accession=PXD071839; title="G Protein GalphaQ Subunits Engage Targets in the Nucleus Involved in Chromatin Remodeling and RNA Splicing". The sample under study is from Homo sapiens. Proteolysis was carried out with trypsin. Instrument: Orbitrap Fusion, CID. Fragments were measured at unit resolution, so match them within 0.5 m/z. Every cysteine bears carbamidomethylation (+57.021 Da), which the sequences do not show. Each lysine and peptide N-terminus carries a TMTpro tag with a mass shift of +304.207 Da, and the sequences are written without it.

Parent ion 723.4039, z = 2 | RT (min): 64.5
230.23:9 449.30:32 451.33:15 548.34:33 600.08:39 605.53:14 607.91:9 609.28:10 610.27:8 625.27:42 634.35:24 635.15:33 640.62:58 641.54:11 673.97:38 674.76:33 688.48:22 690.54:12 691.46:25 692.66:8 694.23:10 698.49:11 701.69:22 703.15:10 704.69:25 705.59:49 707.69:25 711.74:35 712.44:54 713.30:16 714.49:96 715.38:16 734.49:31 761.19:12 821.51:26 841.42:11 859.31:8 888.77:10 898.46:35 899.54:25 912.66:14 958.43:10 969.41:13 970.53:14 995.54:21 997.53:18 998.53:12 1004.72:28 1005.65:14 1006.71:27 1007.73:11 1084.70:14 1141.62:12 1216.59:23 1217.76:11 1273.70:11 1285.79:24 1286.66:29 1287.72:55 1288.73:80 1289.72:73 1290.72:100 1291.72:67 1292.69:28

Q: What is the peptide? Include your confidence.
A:
#1 GSVGESSSK, probability 0.99

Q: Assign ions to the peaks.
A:
m/z 451.33: y1
m/z 625.27: y3
m/z 712.44: y4
m/z 841.42: y5
m/z 898.46: y6
m/z 997.53: y7
m/z 1084.70: y8
m/z 449.30: b2
m/z 548.34: b3
m/z 605.53: b4
m/z 734.49: b5
m/z 821.51: b6
m/z 995.54: b8
m/z 714.49: p-H2O²⁺
m/z 713.30: y4 isotope
m/z 899.54: y6 isotope
m/z 998.53: y7 isotope

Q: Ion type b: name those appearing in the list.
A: b2, b3, b4, b5, b6 and b8.

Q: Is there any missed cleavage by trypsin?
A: No site was missed.

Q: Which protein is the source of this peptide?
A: Keratin, type I cytoskeletal 10 (KRT10, P13645), residues 572 to 580.

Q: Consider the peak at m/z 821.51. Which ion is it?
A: The identity of the m/z 821.51 peak is b6: the first 6 residues (GSVGES), charge 1+.